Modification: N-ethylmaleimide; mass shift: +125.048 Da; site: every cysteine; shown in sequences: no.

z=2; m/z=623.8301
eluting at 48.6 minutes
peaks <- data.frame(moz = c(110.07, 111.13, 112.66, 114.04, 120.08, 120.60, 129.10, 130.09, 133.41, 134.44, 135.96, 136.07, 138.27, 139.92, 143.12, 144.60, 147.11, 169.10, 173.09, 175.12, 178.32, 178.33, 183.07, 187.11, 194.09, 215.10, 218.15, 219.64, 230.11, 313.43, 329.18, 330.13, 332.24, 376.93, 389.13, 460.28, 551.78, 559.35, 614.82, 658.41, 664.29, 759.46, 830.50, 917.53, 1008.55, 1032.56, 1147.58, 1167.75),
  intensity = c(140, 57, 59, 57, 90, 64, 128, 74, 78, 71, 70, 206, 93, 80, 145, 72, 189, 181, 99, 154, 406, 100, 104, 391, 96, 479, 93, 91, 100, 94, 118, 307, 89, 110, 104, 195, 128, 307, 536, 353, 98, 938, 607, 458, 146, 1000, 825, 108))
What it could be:
1. VDDSATVVELAK (high, 99%)
Modified residues: none; Molecular formula: C53H91N13O21; Calculated mass: 1245.6452 Da; Matched intensity: 68%; Protein match: E3 ubiquitin-protein ligase listerin (FGENESH: predicted gene_7.520, A0A0K3CF04); Measured neutral mass: 1245.646 Da; Order not fixed by the main ion series: E9-L10
Ion assignments: 129.10 [y1-H2O]; 130.09 [y1-NH3]; 147.11 [y1]; 173.09 [int(AT)]; 187.11 [a2]; 215.10 [b2]; 218.15 [y2]; 330.13 [b3]; 389.13 [int(DDSA)]; 460.28 [y4]; 559.35 [y5]; 614.82 [precursor-H2O²⁺]; 658.41 [y6]; 759.46 [y7]; 830.50 [y8]; 917.53 [y9]; 1032.56 [y10]; 1147.58 [y11]

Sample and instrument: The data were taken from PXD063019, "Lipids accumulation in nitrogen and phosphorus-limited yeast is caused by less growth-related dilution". Organisms in this study: Yarrowia lipolytica and Rhodotorula toruloides. Sample details: strain: IFO0880; material: cells; method: label-free data-dependent acquisition, Orbitrap Fusion Lumos. Digestion of the proteins employed trypsin. Ion dissociation was performed by HCD.